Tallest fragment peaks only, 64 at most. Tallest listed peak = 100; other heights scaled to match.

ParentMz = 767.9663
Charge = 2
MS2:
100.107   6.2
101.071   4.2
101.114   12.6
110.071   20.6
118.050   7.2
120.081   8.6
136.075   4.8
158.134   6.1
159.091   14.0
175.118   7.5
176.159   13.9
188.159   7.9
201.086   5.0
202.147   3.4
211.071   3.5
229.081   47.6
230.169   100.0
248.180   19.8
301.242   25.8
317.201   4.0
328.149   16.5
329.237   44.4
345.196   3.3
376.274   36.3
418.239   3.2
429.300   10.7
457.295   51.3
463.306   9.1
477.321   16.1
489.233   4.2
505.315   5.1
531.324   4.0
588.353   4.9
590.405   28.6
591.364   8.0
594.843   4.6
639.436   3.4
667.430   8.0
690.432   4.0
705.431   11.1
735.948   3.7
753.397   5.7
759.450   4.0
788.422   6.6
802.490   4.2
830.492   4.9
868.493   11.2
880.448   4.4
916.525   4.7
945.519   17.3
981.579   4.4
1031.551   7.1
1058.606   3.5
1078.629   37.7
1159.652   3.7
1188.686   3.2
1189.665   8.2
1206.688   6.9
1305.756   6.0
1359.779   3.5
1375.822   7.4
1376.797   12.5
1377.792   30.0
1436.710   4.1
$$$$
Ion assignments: 101.07 is Imm-Q; 136.08 is Imm-Y; 230.17 is intact tag; 301.24 is a1; 329.24 is b1; 376.27 is y1; 429.30 is a2; 457.30 is b2; 477.32 is y2; 489.23 is internal PLYD; 590.41 is y3; 594.84 is y8-H2O^2; 639.44 is a4; 667.43 is b4; 705.43 is y4; 759.45 is parent-NH3^2; 830.49 is b5; 868.49 is y5; 945.52 is b6; 981.58 is y6; 1058.61 is b7; 1078.63 is y7; 1159.65 is b8; 1188.69 is y8-H2O; 1189.67 is y8-NH3; 1206.69 is y8
Best match: (tmt)-VQPLYDLTK(tmt) (prob. 99%)
Modifications: a TMT 6/10/11-plex tag on the N-terminus and a TMT 6/10/11-plex tag on K9
Molecular formula: C66[13C]8H121N13[15N]2O19
Backbone bonds with an ion: 8 of 8
Taxon: Nematostella vectensis
Order not fixed by the main ion series: none

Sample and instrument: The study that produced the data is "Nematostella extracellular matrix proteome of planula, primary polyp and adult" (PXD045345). The origin of the sample is Nematostella vectensis. Sample details: material: decellularized mesoglea (extracellular matrix). The sample was digested using trypsin. Instrument of acquisition: Q Exactive.